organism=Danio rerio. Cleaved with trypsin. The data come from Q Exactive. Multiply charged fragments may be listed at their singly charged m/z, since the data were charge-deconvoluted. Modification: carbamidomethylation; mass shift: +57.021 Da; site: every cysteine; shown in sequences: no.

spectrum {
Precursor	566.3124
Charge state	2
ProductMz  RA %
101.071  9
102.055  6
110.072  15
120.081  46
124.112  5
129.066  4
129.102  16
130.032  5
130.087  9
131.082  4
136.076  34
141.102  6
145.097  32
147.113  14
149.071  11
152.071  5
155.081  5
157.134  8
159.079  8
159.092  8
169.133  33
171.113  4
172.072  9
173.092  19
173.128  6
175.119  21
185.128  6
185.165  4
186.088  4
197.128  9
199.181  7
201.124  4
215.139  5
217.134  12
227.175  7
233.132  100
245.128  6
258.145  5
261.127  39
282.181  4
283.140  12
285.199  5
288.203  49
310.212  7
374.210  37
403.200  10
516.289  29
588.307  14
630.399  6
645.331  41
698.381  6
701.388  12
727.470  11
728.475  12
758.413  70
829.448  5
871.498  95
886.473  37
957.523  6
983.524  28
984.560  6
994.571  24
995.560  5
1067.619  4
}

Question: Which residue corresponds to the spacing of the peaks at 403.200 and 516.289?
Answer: For a gap of 113.089, the match is leucine or isoleucine (L/I), with residue mass 113.084.

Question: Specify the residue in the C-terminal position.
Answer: Arginine (R).

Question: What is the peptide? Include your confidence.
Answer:
1. M(+15.99)ILLEINNR, probability 0.99

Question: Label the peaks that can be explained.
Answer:
ion	m/z
Imm-E	102.055
y1	175.119
b2-CH4SO	197.128
IL-CO internal	199.181
IL internal	227.175
a2	233.132
b2	261.127
b3-CH4SO	310.212
b3	374.210
y3	403.200
y4	516.289
y5	645.331
y6	758.413
y7	871.498

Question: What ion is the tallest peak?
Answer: m/z 233.132 is labelled a2, which refers to the first 2 residues (MI), charge 1+, minus CO.

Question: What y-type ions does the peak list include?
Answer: y1, y3, y4, y5, y6 and y7.

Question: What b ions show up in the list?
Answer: b2 and b3.